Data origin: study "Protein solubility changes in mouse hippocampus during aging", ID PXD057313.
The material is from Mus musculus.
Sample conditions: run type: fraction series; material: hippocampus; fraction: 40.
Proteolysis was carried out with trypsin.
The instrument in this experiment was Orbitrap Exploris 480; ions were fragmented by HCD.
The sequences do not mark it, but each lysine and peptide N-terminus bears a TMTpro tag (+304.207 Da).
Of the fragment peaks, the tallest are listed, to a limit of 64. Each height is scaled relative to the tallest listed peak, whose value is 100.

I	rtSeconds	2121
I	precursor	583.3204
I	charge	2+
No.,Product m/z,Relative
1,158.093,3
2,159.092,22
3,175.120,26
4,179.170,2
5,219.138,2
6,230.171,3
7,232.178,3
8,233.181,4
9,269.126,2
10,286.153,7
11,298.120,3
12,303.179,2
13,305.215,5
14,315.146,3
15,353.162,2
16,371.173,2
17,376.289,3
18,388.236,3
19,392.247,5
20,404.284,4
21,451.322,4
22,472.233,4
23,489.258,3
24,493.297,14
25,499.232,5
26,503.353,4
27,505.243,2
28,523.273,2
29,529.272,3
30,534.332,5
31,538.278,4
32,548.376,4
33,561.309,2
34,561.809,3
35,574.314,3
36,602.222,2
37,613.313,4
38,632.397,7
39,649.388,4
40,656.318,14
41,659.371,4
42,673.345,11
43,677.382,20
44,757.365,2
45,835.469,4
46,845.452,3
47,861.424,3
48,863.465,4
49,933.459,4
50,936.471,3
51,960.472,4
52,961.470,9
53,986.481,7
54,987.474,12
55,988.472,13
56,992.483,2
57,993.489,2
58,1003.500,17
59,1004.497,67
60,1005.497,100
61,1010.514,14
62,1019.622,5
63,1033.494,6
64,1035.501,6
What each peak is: 175.120 y1 | 303.179 y2 | 489.258 y3 | 673.345 y5 | 392.247 b1 | 493.297 b2 | 677.382 b4 | 863.465 b5 | 158.093 y1-NH3 | 286.153 y2-NH3 | 472.233 y3-NH3 | 656.318 y5-NH3 | 757.365 y6-NH3 | 659.371 b4-H2O | 845.452 b5-H2O | 649.388 a4 | 835.469 a5 | 574.314 parent-H2O++ | 353.162 int(PSW-H2O) | 371.173 int(PSW) | 499.232 int(PSWQ) | 159.092 Imm-W | 305.215 whole tag
Match: STPSWQR
Assignment confidence: probable
Not ruled out: none found
Mods: only the fixed ones
Precursor mass error: +4.3 ppm
Matched intensity: 32%
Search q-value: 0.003
Taxon: Mus musculus
Precursor neutral mass: 1164.626 Da
Residues whose order the peaks leave open: P3-S4